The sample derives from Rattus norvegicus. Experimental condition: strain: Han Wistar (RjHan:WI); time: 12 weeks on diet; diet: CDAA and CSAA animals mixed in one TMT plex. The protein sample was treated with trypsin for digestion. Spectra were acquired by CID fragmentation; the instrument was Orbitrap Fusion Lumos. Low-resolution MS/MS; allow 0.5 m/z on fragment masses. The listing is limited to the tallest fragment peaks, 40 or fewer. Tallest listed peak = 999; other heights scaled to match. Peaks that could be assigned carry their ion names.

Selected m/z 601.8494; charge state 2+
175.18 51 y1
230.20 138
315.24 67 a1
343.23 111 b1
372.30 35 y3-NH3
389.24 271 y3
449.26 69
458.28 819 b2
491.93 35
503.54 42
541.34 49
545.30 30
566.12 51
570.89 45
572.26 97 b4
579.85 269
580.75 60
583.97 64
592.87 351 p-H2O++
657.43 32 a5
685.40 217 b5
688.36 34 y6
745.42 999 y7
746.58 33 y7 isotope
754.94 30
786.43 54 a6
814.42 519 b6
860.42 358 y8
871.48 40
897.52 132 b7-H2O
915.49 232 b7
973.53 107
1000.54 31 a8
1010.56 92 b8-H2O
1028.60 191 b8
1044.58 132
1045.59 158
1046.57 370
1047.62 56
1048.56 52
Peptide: (tmt)-IDGGLETIR
Probability correct: 99%
PTMs: a TMT 6/10/11-plex tag on the N-terminus; Molecular formula: C49[13C]4H92N13[15N]O17; Monoisotopic mass: 1201.6869 Da; Share of listed intensity explained: 72%; Bond coverage: 8 of 8; Species: Rattus norvegicus; Cleavage: one end was not made by the enzyme